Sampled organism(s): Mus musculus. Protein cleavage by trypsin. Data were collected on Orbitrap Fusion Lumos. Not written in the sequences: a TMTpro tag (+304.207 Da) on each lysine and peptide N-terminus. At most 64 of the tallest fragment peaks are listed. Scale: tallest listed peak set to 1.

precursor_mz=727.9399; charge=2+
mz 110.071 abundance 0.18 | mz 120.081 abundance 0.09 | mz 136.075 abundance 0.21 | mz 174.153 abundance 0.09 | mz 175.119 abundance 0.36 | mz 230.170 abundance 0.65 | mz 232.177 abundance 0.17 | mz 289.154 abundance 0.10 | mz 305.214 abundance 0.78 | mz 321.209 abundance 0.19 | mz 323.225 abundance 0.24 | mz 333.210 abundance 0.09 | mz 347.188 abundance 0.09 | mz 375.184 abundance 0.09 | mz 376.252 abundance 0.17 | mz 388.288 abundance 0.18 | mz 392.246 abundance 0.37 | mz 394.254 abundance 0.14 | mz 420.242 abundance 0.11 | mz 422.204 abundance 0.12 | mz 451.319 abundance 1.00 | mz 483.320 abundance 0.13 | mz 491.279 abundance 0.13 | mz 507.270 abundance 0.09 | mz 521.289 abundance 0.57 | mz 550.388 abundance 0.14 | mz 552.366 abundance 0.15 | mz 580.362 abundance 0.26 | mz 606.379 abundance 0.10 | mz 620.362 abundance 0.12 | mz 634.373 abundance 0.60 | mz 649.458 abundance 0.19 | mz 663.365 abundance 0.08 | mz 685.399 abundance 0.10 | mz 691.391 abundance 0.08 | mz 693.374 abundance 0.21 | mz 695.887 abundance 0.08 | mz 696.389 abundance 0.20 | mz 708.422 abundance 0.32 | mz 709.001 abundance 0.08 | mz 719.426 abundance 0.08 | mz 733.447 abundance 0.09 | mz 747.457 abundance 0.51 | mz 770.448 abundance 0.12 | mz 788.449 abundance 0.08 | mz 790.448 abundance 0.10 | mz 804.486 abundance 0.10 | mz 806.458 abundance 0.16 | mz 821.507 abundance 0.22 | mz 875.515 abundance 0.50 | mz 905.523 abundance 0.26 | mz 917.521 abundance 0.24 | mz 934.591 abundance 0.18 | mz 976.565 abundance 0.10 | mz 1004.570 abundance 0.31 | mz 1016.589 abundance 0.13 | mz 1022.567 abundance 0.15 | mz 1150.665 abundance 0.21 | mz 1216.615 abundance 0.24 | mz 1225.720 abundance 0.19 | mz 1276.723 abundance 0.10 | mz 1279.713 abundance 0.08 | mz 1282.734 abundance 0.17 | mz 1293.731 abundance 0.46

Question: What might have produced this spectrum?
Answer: SELLQEK (confidence 99%)

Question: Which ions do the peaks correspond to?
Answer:
305.214  intact tag
392.246  b1
451.319  y1
521.289  b2
580.362  y2
606.379  a3
634.373  b3
691.391  y3-NH3
708.422  y3
719.426  p-NH3++
747.457  b4
804.486  y4-NH3
821.507  y4
875.515  b5
934.591  y5

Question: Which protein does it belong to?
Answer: Cingulin-like protein 1 (Cgnl1, Q6AW69), residues 1099 to 1105 (other genes whose proteins hold it: 1).

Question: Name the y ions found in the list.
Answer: y1, y2, y3, y4 and y5.

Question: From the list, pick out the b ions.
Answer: b1, b2, b3, b4 and b5.

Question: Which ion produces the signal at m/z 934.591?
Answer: That's y5 at m/z 934.591, in other words the last 5 residues (LLQEK), charge 1+.